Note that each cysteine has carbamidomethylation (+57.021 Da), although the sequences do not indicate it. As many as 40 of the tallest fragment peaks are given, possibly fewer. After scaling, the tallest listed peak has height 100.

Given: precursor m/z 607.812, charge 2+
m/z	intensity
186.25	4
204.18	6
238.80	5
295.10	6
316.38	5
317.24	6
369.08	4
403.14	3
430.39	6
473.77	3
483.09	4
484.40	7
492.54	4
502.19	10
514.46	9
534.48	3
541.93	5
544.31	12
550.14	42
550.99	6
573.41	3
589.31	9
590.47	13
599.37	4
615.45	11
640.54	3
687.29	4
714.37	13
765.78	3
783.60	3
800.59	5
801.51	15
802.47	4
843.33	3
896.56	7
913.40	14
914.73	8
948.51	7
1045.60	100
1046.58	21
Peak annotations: 204.18 [y2] | 317.24 [y3] | 430.39 [y4] | 544.31 [y5] | 615.45 [y6] | 714.37 [y7] | 801.51 [y8] | 948.51 [y9] | 186.25 [y2-H2O] | 783.60 [y8-H2O] | 316.38 [b3-H3PO4] | 403.14 [b4-H3PO4] | 483.09 [b4-H2O] | 502.19 [b5-H3PO4] | 573.41 [b6-H3PO4] | 687.29 [b7-H3PO4] | 800.59 [b8-H3PO4] | 913.40 [b9-H3PO4] | 802.47 [y8 isotope]
Shortlist:
  VS[+79.9663]FSVANILGK | high, 99%
Calculated monoisotopic mass: 1213.6108 Da; Intensity explained: 34%; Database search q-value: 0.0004; Precursor neutral mass: 1213.609 Da; Order taken from the database: V1-S2, G10-K11

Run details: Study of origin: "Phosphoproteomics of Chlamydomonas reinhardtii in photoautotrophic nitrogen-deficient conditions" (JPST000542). Experimental condition: organism: Chlamydomonas reinhardtii; material: cells; genotype: wild type; medium: photoautotrophic, nitrogen-deficient, air with 5% CO2. Enzyme used for proteolysis: trypsin. Mass spectrometer: LTQ Orbitrap. Fragment tolerance: 0.5 m/z.